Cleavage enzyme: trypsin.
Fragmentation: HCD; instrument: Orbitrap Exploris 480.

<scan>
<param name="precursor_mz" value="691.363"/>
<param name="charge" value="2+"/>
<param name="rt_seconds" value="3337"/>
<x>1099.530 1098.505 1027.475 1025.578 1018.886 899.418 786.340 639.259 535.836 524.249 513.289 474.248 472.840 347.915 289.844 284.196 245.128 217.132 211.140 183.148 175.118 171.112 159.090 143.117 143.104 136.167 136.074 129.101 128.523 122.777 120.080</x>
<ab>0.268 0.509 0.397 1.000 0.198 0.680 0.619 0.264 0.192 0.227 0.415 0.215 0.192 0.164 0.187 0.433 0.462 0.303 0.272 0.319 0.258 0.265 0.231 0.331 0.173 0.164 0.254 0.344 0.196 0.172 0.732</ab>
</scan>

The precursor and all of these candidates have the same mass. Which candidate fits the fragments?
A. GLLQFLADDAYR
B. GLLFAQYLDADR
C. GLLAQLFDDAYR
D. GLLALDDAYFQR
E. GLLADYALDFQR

Candidate C, GLLAQLFDDAYR.

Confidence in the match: confident
Matched peaks: 120.08 = immonium F, 136.07 = immonium Y, 143.12 = a2, 171.11 = b2, 175.12 = y1, 284.20 = b3, 524.25 = y4, 639.26 = y5, 786.34 = y6, 899.42 = y7, 1027.48 = y8, 1098.51 = y9